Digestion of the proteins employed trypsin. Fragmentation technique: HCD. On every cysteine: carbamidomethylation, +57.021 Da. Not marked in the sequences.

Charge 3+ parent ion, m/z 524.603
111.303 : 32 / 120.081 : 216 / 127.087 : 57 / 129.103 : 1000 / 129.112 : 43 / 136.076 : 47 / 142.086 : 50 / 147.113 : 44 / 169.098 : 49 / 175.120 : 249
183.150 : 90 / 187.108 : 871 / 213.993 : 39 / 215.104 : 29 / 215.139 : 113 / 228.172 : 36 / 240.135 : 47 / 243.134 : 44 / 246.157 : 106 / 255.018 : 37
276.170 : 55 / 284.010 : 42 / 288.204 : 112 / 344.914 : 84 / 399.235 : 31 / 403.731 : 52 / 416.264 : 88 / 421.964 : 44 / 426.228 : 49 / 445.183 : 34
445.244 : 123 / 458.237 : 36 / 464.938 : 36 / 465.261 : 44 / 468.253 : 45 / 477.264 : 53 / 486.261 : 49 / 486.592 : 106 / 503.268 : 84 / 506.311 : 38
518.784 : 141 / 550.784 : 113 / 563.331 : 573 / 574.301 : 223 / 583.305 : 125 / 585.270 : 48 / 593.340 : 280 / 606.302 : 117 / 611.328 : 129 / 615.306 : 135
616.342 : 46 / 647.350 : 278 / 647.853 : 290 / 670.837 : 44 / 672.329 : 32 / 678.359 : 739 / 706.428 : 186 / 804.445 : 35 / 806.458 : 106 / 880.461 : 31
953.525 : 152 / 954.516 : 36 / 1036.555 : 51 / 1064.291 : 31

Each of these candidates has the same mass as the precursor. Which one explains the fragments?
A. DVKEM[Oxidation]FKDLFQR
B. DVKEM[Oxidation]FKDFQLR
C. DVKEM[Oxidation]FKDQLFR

B fits best. The number of matched b and y ions is 10 for A, 12 for B and 10 for C.

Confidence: near certain, 99%
Interpreted peaks: 187.108 -> a2, 678.359 -> y5, 563.331 -> y4, 175.120 -> y1, 120.081 -> immonium F, 953.525 -> y7, 518.784 -> y8-CH4SO++, 615.306 -> y9++, 583.305 -> y9-CH4SO++, 606.302 -> y9-H2O++, 550.784 -> y8++, 288.204 -> y2, 806.458 -> y6, 416.264 -> y3, 503.268 -> precursor-CH4SO+++, 276.170 -> int. FK, 477.264 -> y7++, 403.731 -> y6++, 1036.555 -> y8-CH4SO, 486.261 -> y11+++, 670.837 -> y10-NH3++, 228.172 -> int. VK, 399.235 -> y3-NH3, 215.104 -> b2